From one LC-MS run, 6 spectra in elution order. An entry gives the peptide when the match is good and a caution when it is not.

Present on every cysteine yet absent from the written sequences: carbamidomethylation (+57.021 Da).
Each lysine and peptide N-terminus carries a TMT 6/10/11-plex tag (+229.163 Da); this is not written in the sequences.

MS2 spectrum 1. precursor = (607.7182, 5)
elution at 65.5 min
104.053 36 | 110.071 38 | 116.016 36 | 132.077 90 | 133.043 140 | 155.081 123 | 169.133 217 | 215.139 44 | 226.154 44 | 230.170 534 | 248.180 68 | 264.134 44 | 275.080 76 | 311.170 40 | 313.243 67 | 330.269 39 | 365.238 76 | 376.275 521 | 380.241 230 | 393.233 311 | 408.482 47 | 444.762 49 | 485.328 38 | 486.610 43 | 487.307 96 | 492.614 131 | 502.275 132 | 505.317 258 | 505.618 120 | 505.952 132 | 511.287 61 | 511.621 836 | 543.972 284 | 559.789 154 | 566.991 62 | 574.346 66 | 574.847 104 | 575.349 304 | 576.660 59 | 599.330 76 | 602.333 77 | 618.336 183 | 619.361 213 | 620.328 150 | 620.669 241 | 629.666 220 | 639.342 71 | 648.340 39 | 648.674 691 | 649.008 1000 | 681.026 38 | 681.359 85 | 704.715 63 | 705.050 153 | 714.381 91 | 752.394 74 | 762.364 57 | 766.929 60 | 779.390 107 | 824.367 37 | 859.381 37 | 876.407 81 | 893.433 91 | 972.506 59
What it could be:
- KGDEDDKGPPCGPVNCNEK picked at isotope +2, probability 99%
Modifications: only the fixed ones | Calculated monoisotopic mass: 3031.5514 Da | Intensity explained: 66% | Protein: Proteasome activator complex subunit 1 (Psme1, P97371) | Taxon: Mus musculus
Matched peaks: {"y1": 376.275, "y2": 505.317, "y3": 619.361, "y4": 779.390, "y5": 893.433, "b3^2": 380.241, "b4^2": 444.762, "b5^2": 502.275, "b6^2": 559.789, "b7^3": 492.614, "b8^2": 766.929, "b8^3": 511.621, "b9^3": 543.972, "b11^3": 629.666, "b12^2": 972.506, "b12^3": 648.674, "b13^3": 681.026, "y2-H2O": 487.307, "y3-NH3": 602.333, "y4-NH3": 762.364, "y5-NH3": 876.407, "internal GP": 155.081, "internal NC": 275.080, "internal PVN": 311.170, "imm. C(cam)": 133.043, "tag ion": 230.170, "b12^3 13C": 649.008, "b13^3 13C": 681.359}

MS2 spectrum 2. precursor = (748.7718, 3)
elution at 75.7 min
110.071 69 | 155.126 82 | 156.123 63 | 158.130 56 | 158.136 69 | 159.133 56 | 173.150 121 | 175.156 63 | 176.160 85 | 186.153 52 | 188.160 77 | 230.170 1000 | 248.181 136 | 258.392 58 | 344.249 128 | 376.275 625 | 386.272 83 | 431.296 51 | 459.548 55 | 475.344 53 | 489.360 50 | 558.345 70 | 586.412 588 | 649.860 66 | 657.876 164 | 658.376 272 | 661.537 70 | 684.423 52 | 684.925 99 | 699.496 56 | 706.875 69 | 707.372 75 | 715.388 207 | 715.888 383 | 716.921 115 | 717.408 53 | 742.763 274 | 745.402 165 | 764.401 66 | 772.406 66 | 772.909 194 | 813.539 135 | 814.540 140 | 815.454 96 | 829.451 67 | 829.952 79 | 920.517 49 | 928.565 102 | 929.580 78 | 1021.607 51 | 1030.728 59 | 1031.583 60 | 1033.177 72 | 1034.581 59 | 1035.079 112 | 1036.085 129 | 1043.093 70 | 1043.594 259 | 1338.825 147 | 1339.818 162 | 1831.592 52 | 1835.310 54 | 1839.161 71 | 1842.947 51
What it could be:
- RETEPKDDNLPIK picked at isotope +2, probability 99%
Modifications: only the fixed ones | Calculated monoisotopic mass: 2241.2937 Da | Intensity explained: 57% | Protein: CD2-associated protein (Cd2ap, Q9JLQ0) | Taxon: Mus musculus
Matched peaks: {"y1": 376.275, "y2": 489.360, "y3": 586.412, "y4": 699.496, "y5": 813.539, "y6": 928.565, "y7": 1043.594, "b1": 386.272, "b4": 745.402, "b7^2": 657.876, "b8^2": 715.388, "b9^2": 772.406, "b8-NH3^2": 706.875, "a4": 717.408, "tag ion": 230.170, "b7^2 13C": 658.376, "b8-NH3^2 13C": 707.372, "b8^2 13C": 715.888, "b9^2 13C": 772.909, "y5 13C": 814.540}

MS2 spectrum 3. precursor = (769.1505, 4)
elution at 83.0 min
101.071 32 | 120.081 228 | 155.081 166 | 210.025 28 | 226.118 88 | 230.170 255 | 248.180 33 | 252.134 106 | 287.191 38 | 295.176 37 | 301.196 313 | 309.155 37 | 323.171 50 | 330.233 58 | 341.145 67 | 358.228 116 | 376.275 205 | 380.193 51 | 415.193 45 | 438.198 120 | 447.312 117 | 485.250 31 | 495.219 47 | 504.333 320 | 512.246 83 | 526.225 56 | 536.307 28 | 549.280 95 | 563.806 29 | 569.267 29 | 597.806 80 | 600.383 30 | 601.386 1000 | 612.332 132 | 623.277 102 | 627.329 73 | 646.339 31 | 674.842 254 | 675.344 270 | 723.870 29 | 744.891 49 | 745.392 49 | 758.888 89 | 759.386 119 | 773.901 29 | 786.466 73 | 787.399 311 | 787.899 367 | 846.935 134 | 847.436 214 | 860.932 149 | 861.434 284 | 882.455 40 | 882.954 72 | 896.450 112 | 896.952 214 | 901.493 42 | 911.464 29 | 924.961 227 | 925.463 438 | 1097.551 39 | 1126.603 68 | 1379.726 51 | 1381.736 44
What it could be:
- GAPGDRGEAGPPGPAGFAGPPGADGQPGAK picked at isotope +2, probability 99%
Modifications: only the fixed ones | Calculated monoisotopic mass: 3070.5626 Da | Intensity explained: 87% | Protein: Collagen alpha-1(I) chain (Col1a1, P11087) | Taxon: Mus musculus
Matched peaks: {"y1": 376.275, "y2": 447.312, "y3": 504.333, "y4": 601.386, "y4^2": 301.196, "y6": 786.466, "y7": 901.493, "y10": 1126.603, "y10^2": 563.806, "y11^2": 612.332, "b1": 287.191, "b2": 358.228, "b5": 627.329, "b8^2": 485.250, "b10": 1097.551, "b10^2": 549.280, "b11^2": 597.806, "b12^2": 646.339, "b13^2": 674.842, "b15^2": 758.888, "b16^2": 787.399, "b17^2": 860.932, "b18^2": 896.450, "b19^2": 924.961, "y18-NH3^2": 882.455, "a2": 330.233, "internal PG": 155.081, "internal QP": 226.118, "internal GPP": 252.134, "internal GPPG": 309.155, "internal AGPP": 323.171, "internal APGD": 341.145, "internal PGPAG": 380.193, "internal PPGAD": 438.198, "internal PPGADG": 495.219, "internal PGADGQ": 526.225, "imm. Q": 101.071, "imm. F": 120.081, "tag ion": 230.170, "b13^2 13C": 675.344, "b15^2 13C": 759.386, "b16^2 13C": 787.899, "b17^2 13C": 861.434, "y18-NH3^2 13C": 882.954, "b18^2 13C": 896.952, "b19^2 13C": 925.463}

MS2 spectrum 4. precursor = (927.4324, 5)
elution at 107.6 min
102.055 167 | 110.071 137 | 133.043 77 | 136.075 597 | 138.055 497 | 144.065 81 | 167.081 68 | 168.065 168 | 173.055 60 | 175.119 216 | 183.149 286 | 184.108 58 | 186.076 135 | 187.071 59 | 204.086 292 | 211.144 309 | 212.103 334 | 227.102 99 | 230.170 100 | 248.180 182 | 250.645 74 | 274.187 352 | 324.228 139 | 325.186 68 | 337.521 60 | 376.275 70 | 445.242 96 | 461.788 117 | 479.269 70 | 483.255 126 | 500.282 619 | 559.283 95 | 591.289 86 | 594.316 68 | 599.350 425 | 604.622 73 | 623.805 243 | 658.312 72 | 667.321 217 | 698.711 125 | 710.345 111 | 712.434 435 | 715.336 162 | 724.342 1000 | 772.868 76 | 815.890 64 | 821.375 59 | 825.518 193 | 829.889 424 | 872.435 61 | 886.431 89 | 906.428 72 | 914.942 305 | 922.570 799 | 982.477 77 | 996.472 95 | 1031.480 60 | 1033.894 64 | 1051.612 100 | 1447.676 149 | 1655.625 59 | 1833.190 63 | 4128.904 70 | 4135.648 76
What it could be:
- VRAEGQSCESNPNLGYPCNHVM[+15.9949]LSCCEGEEPLIVPEVR picked at isotope +1, probability 70%
- VRAEGQSCESNPNLGYP[+15.9949]CNHVMLSCCEGEEPLIVPEVR picked at isotope +1, probability 15%
The site of the modification is ambiguous.
Protein: Fibulin-2 (Fbln2, P37889) | Taxon: Mus musculus
Matched peaks (top candidate): {"y1": 175.119, "y2": 274.187, "y4": 500.282, "y4^2": 250.645, "y5": 599.350, "y6": 712.434, "y7": 825.518, "y8": 922.570, "y8^2": 461.788, "y9": 1051.612, "b7^2": 479.269, "b8^2": 559.283, "b9^2": 623.805, "b10^2": 667.321, "b11": 1447.676, "b11^2": 724.342, "b12^2": 772.868, "b13^2": 829.889, "b14^2": 886.431, "b15^2": 914.942, "b16^2": 996.472, "y4-NH3": 483.255, "b10-H2O^2": 658.312, "b11-H2O^2": 715.336, "b13-NH3^2": 821.375, "b15-NH3^2": 906.428, "internal PL-CO": 183.149, "internal NP-CO": 184.108, "internal EG": 187.071, "internal PL": 211.144, "internal NP": 212.103, "internal EP": 227.102, "internal PLI": 324.228, "internal PNL": 325.186, "imm. E": 102.055, "imm. H": 110.071, "imm. C(cam)": 133.043, "imm. Y": 136.075, "tag ion": 230.170}

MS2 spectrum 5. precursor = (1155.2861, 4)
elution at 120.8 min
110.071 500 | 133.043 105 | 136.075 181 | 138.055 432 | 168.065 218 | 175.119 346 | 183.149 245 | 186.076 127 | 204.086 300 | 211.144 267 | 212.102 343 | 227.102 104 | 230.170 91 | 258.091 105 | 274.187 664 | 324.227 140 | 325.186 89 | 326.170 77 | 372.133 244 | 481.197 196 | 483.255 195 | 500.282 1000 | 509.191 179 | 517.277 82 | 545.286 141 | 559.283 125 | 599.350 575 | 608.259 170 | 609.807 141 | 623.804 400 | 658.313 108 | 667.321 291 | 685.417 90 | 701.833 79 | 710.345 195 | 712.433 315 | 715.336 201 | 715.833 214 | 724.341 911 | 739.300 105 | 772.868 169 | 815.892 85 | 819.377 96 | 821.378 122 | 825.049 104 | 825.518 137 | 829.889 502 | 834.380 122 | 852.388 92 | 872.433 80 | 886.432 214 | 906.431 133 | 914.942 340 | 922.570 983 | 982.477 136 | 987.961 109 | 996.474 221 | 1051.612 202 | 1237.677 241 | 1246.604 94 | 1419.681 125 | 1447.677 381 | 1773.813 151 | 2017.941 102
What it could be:
- VRAEGQSCESNPNLGYPCNHVMLSCCEGEEPLIVPEVR picked at isotope +2, probability 70%
- VRAEGQSCESNPNLGYPCN[+0.9840]HVMLSCCEGEEPLIVPEVR picked at isotope +1, probability 25%
Deamidation and a 13C precursor both add about 1 Da.
Protein: Fibulin-2 (Fbln2, P37889) | Taxon: Mus musculus
Matched peaks (top candidate): {"y1": 175.119, "y2": 274.187, "y4": 500.282, "y5": 599.350, "y6": 712.433, "y7": 825.518, "y8": 922.570, "y9": 1051.612, "y11": 1237.677, "y15": 1773.813, "y17": 2017.941, "b4": 685.417, "b8^2": 559.283, "b9": 1246.604, "b9^2": 623.804, "b10^2": 667.321, "b11": 1447.677, "b11^2": 724.341, "b12^2": 772.868, "b13^2": 829.889, "b14^2": 886.432, "b15^2": 914.942, "b16^2": 996.474, "y4-NH3": 483.255, "b10-H2O^2": 658.313, "b11-H2O^2": 715.336, "b11-NH3^2": 715.833, "b13-NH3^2": 821.378, "b15-NH3^2": 906.431, "b16-NH3^2": 987.961, "a11": 1419.681, "internal PL-CO": 183.149, "internal PL": 211.144, "internal NP": 212.102, "internal EP": 227.102, "internal PC": 258.091, "internal PLI": 324.227, "internal PNL": 325.186, "internal VPE": 326.170, "internal PCN": 372.133, "internal PCNH": 509.191, "internal PCNHV": 608.259, "internal PCNHVM": 739.300, "imm. H": 110.071, "imm. C(cam)": 133.043, "imm. Y": 136.075, "tag ion": 230.170}

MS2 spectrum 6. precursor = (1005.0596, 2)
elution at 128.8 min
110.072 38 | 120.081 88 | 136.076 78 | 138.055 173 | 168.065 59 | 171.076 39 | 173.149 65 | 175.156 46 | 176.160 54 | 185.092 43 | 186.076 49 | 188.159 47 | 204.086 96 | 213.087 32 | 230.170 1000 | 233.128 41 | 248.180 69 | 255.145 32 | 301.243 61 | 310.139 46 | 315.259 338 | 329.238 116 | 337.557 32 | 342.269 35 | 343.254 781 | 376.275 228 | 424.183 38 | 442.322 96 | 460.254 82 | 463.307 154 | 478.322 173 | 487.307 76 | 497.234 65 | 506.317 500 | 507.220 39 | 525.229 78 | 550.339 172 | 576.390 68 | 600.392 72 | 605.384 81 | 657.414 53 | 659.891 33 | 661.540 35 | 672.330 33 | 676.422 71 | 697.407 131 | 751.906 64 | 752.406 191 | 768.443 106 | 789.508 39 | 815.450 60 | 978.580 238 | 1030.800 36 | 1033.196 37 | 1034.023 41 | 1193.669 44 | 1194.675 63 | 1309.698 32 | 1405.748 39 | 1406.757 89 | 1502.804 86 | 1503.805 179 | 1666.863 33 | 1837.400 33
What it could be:
- LYPPDNTPLAFSSK picked at isotope +1, probability 99%
Modifications: only the fixed ones | Calculated monoisotopic mass: 2007.1083 Da | Intensity explained: 71% | Protein: Isoform 2 of Splicing regulatory glutamine/lysine-rich protein 1 (Srek1, Q8BZX4-2) | Taxon: Mus musculus
Matched peaks: {"y1": 376.275, "y2": 463.307, "y3": 550.339, "y4": 697.407, "y5": 768.443, "y7": 978.580, "y9": 1193.669, "y11": 1405.748, "y12": 1502.804, "y12^2": 751.906, "b1": 343.254, "b2": 506.317, "b5": 815.450, "a1": 315.259, "a2": 478.322, "internal PD-CO": 185.092, "internal PD": 213.087, "internal PPD": 310.139, "internal PPDN": 424.183, "internal PPDNT": 525.229, "imm. F": 120.081, "imm. Y": 136.076, "tag ion": 230.170, "y12^2 13C": 752.406, "y9 13C": 1194.675, "y11 13C": 1406.757, "y12 13C": 1503.805}

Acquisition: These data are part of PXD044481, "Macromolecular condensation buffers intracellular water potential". The biological material was derived from Mus musculus. Recorded for this sample: material: primary lung fibroblasts; tmt channels: control, hypoosmotic, hyperosmotic, low temperature, high temperature (duplicates) mixed in one run. The digestion used trypsin. Run on Q Exactive, fragmented with HCD.